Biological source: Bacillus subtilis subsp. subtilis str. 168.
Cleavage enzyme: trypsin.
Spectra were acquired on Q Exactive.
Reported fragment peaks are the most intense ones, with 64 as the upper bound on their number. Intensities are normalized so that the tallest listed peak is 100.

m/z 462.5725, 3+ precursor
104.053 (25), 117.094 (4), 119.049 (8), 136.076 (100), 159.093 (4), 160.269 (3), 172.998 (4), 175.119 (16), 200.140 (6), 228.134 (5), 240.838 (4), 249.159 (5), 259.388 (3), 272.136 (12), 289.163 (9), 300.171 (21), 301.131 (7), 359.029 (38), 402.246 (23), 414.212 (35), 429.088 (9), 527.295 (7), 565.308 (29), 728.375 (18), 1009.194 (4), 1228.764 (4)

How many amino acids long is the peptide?
Number of residues: 10.

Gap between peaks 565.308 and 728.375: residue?
The gap comes to 163.067. The residue that fits is tyrosine (Y), residue mass 163.063.

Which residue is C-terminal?
That is arginine (R).

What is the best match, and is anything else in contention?
IWNIMYYLNR
Confidence: 0.99
Close rivals: none

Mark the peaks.
104.053 (imm(M)) | 136.076 (imm(Y)) | 159.093 (imm(W)) | 175.119 (y1+) | 200.140 (internal-NI-CO) | 228.134 (internal-NI) | 272.136 (y2-NH3+) | 289.163 (y2+) | 300.171 (b2+) | 301.131 (internal-WN) | 402.246 (y3+) | 414.212 (b3+) | 527.295 (b4+) | 565.308 (y4+) | 728.375 (y5+)

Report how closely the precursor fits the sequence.
The error is -0.4 ppm, given a calculated m/z of 462.5727.